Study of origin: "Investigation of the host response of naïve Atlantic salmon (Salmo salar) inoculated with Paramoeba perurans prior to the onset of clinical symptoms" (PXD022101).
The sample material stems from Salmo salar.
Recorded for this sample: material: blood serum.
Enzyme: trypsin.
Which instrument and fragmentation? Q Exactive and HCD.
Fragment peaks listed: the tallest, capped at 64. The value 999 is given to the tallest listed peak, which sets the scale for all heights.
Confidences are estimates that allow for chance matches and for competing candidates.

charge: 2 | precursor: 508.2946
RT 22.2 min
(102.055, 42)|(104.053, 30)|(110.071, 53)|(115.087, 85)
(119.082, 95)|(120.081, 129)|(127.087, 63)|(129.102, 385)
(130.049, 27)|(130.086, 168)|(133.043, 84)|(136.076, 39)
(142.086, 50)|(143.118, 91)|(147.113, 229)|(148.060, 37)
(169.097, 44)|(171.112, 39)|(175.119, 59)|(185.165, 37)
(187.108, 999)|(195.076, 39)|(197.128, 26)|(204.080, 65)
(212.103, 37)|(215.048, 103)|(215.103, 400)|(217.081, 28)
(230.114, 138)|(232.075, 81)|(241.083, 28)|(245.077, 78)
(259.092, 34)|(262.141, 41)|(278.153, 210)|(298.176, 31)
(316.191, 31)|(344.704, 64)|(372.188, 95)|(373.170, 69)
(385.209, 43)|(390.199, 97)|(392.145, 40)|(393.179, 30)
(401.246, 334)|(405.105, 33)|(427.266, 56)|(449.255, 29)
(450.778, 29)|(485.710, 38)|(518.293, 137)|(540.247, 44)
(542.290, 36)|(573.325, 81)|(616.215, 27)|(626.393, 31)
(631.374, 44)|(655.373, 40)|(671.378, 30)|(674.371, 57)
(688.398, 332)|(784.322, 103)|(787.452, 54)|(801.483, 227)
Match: DVLGLKQDK (0.99)
Formula: C44H78N12O15; Mass error: +3.6 ppm; Share of listed intensity explained: 62%; Measured neutral mass: 1014.575 Da; Residues whose order the peaks leave open: none
Interpreted peaks: y1-18 (129.10) | y1-17 (130.09) | int. LG-28 (143.12) | y1 (147.11) | int. LG (171.11) | a2 (187.11) | b2 (215.10) | y2 (262.14) | y5^2+ (316.19) | y6^2+ (344.70) | y3-18 (372.19) | y3-17 (373.17) | b4 (385.21) | y3 (390.20) | y7^2+ (401.25) | int. GLKQ (427.27) | y8^2+ (450.78) | y4 (518.29) | b6 (626.39) | y5 (631.37) | y6-17 (671.38) | y6 (688.40) | y7 (801.48)